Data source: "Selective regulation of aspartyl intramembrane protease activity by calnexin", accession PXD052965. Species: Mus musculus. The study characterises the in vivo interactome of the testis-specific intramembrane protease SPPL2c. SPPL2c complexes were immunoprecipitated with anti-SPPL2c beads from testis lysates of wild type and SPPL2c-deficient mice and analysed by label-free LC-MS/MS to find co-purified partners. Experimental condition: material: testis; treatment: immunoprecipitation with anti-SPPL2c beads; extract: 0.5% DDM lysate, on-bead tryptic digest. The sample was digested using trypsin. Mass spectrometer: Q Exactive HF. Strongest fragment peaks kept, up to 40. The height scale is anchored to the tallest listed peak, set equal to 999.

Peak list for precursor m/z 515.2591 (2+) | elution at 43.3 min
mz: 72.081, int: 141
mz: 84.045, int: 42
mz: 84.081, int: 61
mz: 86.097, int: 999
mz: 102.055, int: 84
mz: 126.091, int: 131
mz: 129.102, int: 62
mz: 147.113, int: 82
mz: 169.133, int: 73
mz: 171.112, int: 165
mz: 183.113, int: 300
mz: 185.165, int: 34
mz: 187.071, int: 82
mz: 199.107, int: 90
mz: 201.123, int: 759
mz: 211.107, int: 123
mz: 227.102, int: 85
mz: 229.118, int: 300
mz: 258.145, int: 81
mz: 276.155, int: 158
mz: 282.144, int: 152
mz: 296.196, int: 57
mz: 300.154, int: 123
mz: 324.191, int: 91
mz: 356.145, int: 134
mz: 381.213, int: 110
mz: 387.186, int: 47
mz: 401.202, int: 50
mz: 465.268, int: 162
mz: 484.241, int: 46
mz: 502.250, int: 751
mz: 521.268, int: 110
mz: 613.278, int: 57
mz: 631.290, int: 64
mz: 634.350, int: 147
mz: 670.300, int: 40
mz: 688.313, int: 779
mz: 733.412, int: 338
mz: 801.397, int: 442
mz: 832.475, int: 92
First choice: EVIGEPEEK [99%]
Modifications: none | Chemical formula: C44H72N10O18 | Error: +1.0 ppm | Explained intensity: 81% | Bond coverage: 6 of 8 | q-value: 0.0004 | Source protein: Calmegin (Clgn, P52194) | Location: 552-560 | Taxon: Mus musculus | Observed mass: 1028.504 Da
Annotated peaks:
86.097: imm L/I
688.313: y6
201.123: a2
502.250: y4
801.397: y7
229.118: b2
171.112: IG internal
276.155: y2
282.144: IGE-H2O internal
72.081: imm V
356.145: EPE internal
211.107: b2-H2O
300.154: IGE internal
381.213: b4-H2O
324.191: b3-H2O
199.107: EP-CO internal
227.102: EP internal
102.055: a1
187.071: GE internal
147.113: y1
258.145: y2-H2O
631.290: y5
129.102: y1-H2O
84.081: imm K-NH3
613.278: y5-H2O
401.202: y7^2
387.186: y3-H2O
484.241: y4-H2O
84.045: imm E-H2O
670.300: y6-H2O